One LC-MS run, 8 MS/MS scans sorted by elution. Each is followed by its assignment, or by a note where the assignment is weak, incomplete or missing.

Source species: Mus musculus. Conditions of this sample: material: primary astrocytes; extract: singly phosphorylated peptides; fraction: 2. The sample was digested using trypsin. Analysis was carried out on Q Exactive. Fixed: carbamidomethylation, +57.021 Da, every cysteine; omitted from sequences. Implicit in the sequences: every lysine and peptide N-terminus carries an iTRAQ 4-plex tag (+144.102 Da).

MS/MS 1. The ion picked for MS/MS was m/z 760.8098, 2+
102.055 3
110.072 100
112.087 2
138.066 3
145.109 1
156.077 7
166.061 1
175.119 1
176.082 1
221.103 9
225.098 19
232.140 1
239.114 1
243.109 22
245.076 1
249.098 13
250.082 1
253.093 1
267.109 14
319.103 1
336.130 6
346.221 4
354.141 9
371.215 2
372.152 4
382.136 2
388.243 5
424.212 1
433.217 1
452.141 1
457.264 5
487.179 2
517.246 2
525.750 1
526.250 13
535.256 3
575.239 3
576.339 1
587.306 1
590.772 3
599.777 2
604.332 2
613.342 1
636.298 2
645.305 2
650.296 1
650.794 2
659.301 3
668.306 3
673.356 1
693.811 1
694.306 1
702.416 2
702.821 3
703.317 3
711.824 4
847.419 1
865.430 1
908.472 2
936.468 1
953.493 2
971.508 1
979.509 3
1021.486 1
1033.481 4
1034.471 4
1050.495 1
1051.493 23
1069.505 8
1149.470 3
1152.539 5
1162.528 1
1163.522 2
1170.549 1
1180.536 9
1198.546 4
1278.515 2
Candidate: SRS[+79.9663]FSSSADEHS
Confidence in the match: fair
Lower-ranked matches: SRSFSS[+79.9663]SADEHS - speculative; SRSFSSS[+79.9663]ADEHS - speculative; SRSFS[+79.9663]SSADEHS - speculative
The fragments leave the site open.
Peaks accounted for (first sequence):
102.055,immonium E
110.072,immonium H
112.087,immonium R-NH3
145.109,whole tag
225.098,y2-H2O
232.140,b1
239.114,int(EH-CO)
243.109,y2
245.076,int(DE)
249.098,int(EH-H2O)
267.109,int(EH)
354.141,y3-H2O
371.215,b2-NH3
372.152,y3
382.136,int(DEH)
388.243,b2
433.217,b7-H3PO4^2+
457.264,b3-H3PO4
487.179,y4
526.250,b9-H3PO4^2+
575.239,b9^2+
590.772,b10-H3PO4^2+
604.332,b4-H3PO4
659.301,b11-H3PO4^2+
711.824,precursor-H3PO4^2+
865.430,b7-H3PO4
936.468,b8-H3PO4
1051.493,b9-H3PO4
1149.470,b9
1180.536,b10-H3PO4
1278.515,b10

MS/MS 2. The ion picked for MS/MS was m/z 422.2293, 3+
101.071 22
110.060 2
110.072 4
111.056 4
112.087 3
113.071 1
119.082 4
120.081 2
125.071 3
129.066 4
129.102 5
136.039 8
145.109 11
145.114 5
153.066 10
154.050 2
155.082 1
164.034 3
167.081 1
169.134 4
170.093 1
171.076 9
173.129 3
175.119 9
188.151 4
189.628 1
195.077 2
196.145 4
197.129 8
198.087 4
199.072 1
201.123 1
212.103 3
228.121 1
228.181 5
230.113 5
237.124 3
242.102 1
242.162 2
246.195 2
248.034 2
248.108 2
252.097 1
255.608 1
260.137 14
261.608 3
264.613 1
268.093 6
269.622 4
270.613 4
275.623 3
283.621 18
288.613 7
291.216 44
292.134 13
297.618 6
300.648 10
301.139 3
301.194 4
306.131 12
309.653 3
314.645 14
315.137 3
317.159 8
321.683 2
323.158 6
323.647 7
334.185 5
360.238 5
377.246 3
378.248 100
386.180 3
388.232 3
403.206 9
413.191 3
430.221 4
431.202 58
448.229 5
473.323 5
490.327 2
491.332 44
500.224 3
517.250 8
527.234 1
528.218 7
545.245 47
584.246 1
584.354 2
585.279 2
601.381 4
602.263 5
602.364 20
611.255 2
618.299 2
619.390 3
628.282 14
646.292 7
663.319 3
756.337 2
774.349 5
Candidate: DGNNTQLSK
Confidence in the match: firm
Peaks accounted for:
101.071,immonium Q
145.109,whole tag
173.129,int(LS-CO)
189.628,y2^2+
201.123,int(LS)
212.103,int(TQ-H2O)
230.113,int(TQ)
260.137,b1
291.216,y1
301.194,y4-H2O^2+
317.159,b2
360.238,y2-H2O
378.248,y2
403.206,a3
413.191,b3-H2O
431.202,b3
473.323,y3-H2O
491.332,y3
517.250,a4
527.234,b4-H2O
528.218,b4-NH3
545.245,b4
601.381,y4-H2O
602.364,y4-NH3
618.299,a5
619.390,y4
628.282,b5-H2O
646.292,b5
756.337,b6-H2O
774.349,b6

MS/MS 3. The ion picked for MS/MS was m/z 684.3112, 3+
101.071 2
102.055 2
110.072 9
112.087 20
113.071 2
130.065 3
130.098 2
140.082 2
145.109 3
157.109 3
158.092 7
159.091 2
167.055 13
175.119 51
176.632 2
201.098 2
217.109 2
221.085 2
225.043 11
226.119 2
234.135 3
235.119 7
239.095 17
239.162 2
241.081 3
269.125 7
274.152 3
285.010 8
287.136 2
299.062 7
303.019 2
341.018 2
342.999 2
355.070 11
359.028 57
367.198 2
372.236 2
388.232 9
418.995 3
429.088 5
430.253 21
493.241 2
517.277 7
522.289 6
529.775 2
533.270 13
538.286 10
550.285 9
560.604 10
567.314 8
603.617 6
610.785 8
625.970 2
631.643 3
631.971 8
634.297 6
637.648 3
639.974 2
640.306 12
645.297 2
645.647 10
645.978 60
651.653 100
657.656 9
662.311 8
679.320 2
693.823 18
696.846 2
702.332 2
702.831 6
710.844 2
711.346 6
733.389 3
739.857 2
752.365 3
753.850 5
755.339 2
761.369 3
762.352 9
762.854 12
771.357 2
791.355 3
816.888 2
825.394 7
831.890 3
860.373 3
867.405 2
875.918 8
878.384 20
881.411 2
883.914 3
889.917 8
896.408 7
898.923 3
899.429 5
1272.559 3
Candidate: ERHPS[+79.9663]WRSEETQER
Confidence in the match: firm
Peaks accounted for:
101.071,immonium Q
102.055,immonium E
110.072,immonium H
112.087,immonium R-NH3
145.109,whole tag
157.109,y1-H2O
158.092,y1-NH3
159.091,immonium W
175.119,y1
235.119,int(HP)
274.152,b1
287.136,y2-NH3
367.198,b5-H3PO4^2+
430.253,b2
533.270,y4
538.286,b7-H3PO4^2+
550.285,b3-NH3
567.314,b3
610.785,y9^2+
645.297,y10-H3PO4^2+
651.653,precursor-H3PO4^3+
662.311,y5
693.823,y11-H3PO4^2+
710.844,b10-H3PO4^2+
733.389,b5-H3PO4
761.369,b11-H3PO4^2+
762.352,y12-H3PO4^2+
762.854,y12-H3PO4^2+ 13C
791.355,y6
825.394,b12-H3PO4^2+
860.373,y7-H2O
878.384,y7
889.917,b13-H3PO4^2+

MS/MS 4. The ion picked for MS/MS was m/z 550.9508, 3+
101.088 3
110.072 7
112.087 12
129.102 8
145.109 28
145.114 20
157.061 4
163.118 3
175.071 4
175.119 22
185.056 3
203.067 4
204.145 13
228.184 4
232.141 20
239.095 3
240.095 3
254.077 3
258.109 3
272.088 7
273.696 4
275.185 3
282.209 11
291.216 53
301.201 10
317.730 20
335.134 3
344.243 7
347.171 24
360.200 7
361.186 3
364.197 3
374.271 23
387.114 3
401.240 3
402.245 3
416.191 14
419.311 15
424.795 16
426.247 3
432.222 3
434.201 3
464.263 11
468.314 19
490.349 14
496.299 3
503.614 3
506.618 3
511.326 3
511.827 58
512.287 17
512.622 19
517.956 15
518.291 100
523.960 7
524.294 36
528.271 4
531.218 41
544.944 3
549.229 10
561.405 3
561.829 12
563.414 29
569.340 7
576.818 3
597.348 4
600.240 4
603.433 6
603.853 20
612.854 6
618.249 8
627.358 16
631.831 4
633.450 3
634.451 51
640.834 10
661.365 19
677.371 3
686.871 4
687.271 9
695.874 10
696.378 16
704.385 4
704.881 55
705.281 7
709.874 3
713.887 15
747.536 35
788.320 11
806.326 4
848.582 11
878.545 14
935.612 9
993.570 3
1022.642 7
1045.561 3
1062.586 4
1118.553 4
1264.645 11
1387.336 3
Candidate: SDS[+79.9663]DSSTLAKK
Confidence in the match: good
Lower-ranked matches: SDSDS[+79.9663]STLAKK - speculative
The fragments leave the site open.
Peaks accounted for (first sequence):
145.109,whole tag
157.061,int(SS-H2O)
175.071,int(SS)
185.056,int(DS-H2O)
203.067,int(DS)
204.145,a1
232.141,b1
273.696,y2-NH3^2+
282.209,y2^2+
291.216,y1
317.730,y3^2+
344.243,int(AK)
347.171,b2
374.271,y4^2+
416.191,b3-H3PO4
424.795,y5^2+
468.314,y6^2+
511.827,y7^2+
518.291,precursor-H3PO4^3+
531.218,b4-H3PO4
544.944,precursor-H2O^3+
563.414,y2
569.340,y8^2+
603.853,y9-H3PO4^2+
618.249,b5-H3PO4
631.831,b10-H3PO4^2+
634.451,y3
661.365,y10-H3PO4^2+
705.281,b6-H3PO4
747.536,y4
806.326,b7-H3PO4
848.582,y5
935.612,y6
1022.642,y7

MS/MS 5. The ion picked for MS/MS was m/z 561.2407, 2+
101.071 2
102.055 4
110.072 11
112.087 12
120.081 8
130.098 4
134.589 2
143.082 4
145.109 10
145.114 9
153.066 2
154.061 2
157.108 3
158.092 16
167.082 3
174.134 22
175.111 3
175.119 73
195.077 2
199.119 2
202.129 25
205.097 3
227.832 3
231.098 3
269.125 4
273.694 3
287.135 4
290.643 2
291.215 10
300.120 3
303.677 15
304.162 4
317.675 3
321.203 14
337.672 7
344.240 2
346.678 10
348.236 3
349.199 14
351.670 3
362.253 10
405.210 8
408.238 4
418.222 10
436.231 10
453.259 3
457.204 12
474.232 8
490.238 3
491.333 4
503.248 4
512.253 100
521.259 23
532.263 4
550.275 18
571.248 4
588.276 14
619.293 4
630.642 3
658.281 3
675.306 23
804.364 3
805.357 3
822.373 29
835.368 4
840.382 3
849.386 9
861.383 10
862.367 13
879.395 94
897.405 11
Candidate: GFSNS[+79.9663]TER
Confidence in the match: firm
Peaks accounted for:
102.055,immonium E
112.087,immonium R-NH3
120.081,immonium F
145.109,whole tag
157.108,y1-H2O
158.092,y1-NH3
174.134,a1
175.119,y1
202.129,b1
231.098,int(TE)
287.135,y2-NH3
304.162,y2
321.203,a2
349.199,b2
405.210,y3
408.238,a3
418.222,b3-H2O
436.231,b3
474.232,y4-H3PO4
512.253,precursor-H3PO4^2+
532.263,b4-H2O
550.275,b4
588.276,y5-H3PO4
619.293,b5-H3PO4
675.306,y6-H3PO4
822.373,y7-H3PO4
849.386,b7-H3PO4

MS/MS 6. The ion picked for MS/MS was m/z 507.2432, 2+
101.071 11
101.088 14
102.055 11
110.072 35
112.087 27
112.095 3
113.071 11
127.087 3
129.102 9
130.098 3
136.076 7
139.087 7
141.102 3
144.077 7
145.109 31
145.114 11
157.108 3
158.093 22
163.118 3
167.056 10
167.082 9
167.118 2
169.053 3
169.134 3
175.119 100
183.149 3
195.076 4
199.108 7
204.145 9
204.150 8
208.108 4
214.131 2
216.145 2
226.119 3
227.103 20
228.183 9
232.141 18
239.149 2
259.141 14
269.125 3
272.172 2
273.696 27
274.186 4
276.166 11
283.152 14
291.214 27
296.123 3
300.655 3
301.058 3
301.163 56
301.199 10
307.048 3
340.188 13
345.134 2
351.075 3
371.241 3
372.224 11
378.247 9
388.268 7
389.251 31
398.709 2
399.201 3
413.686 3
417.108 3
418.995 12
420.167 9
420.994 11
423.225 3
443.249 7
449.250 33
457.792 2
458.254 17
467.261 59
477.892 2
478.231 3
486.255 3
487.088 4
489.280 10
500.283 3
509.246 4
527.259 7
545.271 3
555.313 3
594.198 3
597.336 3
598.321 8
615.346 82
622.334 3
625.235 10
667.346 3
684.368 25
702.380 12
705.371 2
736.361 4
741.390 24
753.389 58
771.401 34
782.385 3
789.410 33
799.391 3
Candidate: SS[+79.9663]PELTR
Confidence in the match: good
Peaks accounted for:
102.055,immonium E
112.087,immonium R-NH3
145.109,whole tag
157.108,y1-H2O
158.093,y1-NH3
175.119,y1
204.145,a1
232.141,b1
259.141,y2-NH3
276.166,y2
301.163,b2-H3PO4
340.188,int(PEL)
371.241,y3-H2O
372.224,y3-NH3
389.251,y3
458.254,precursor-H3PO4^2+
500.283,y4-H2O
527.259,b4-H3PO4
597.336,y5-H2O
598.321,y5-NH3
615.346,y5
625.235,b4
684.368,y6-H3PO4
741.390,b6-H3PO4

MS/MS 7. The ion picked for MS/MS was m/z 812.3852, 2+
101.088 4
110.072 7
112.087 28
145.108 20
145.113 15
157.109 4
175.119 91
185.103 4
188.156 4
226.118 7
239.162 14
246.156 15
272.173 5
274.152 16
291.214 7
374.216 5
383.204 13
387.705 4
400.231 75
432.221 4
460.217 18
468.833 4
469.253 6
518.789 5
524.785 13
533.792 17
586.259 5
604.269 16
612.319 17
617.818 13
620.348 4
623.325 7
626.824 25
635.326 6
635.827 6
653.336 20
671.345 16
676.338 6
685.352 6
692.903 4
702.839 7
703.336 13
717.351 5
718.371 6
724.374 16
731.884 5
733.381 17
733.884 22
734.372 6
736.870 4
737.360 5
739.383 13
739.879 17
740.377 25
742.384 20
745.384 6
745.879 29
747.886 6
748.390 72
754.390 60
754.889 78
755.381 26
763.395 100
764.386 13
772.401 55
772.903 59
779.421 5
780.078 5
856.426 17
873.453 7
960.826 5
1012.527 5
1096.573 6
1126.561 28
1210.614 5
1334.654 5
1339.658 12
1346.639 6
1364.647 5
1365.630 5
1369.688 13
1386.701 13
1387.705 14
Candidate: EGEGSLRPSS[+79.9663]PQR
Confidence in the match: firm
Peaks accounted for:
112.087,immonium R-NH3
145.108,whole tag
157.109,y1-H2O
175.119,y1
246.156,a1
274.152,b1
383.204,y3-NH3
400.231,y3
432.221,a3
460.217,b3
469.253,y4-H3PO4
533.792,y10-H3PO4^2+
586.259,b5-H2O
604.269,b5
626.824,y12-H3PO4^2+
653.336,y6-H3PO4
676.338,b12-H3PO4^2+
717.351,b6
763.395,precursor-H3PO4^2+
856.426,b7-NH3
873.453,b7
1126.561,b10-H3PO4

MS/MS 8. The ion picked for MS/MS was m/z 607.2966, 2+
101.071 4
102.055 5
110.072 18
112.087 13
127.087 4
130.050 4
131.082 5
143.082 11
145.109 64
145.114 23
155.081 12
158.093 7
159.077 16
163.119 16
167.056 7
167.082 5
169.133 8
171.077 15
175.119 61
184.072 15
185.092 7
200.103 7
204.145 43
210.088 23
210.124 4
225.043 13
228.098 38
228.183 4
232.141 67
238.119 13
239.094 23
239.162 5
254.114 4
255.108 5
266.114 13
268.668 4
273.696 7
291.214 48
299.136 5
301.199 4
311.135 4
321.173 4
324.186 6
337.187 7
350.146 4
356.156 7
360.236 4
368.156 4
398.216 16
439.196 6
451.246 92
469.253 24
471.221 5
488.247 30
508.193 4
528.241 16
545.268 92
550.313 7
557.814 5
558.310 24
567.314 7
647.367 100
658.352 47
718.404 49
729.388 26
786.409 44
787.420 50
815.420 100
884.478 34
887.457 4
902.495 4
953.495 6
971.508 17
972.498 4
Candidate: SPS[+79.9663]APVCK
Confidence in the match: firm
Peaks accounted for:
145.109,whole tag
204.145,a1
232.141,b1
291.214,y1
301.199,a2
324.186,y4^2+
398.216,b3-H3PO4
451.246,y2
469.253,b4-H3PO4
550.313,y3
558.310,precursor-H3PO4^2+
647.367,y4
718.404,y5
787.420,y6-H3PO4
884.478,y7-H3PO4